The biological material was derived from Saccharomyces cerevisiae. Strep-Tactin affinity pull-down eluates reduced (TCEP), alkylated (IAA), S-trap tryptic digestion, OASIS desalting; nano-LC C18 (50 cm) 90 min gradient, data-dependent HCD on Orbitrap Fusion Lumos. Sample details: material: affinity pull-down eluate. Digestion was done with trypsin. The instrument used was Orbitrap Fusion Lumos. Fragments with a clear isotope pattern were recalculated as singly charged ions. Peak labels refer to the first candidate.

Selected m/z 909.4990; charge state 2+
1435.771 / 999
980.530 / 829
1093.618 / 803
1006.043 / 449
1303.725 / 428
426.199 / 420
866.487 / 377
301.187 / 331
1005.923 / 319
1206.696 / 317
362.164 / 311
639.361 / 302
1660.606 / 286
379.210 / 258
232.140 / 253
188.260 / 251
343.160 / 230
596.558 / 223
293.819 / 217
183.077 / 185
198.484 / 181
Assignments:
- 232.14: y2 +GR
- 379.21: y3 +F
- 639.36: y5 +FL
- 866.49: y7 +NI
- 980.53: y8 +N
- 1093.62: y9 +L
- 1206.70: y10 +L
- 1435.77: y12 +ND
- 1303.73: y11-H2O
- 343.16: int(NDL)
- 426.20: int(PVND)
Assignment: VSPVNDLLNNIFLFGR
Estimated probability: 0.99
Chemical formula: C84H132N22O23 | Calculated mass: 1816.9836 Da | Precursor mass error: -0.1 ppm | Intensity explained: 65% | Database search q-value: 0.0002 | Protein: MAP kinase kinase kinase SSK2 (SSK2, P53599) | Protein positions: 1073-1088 | Species: Saccharomyces cerevisiae | Precursor neutral mass: 1816.983 Da | Order not fixed by the main ion series: V1-V4, N5-D6, N10-I11, F12-L13, G15-R16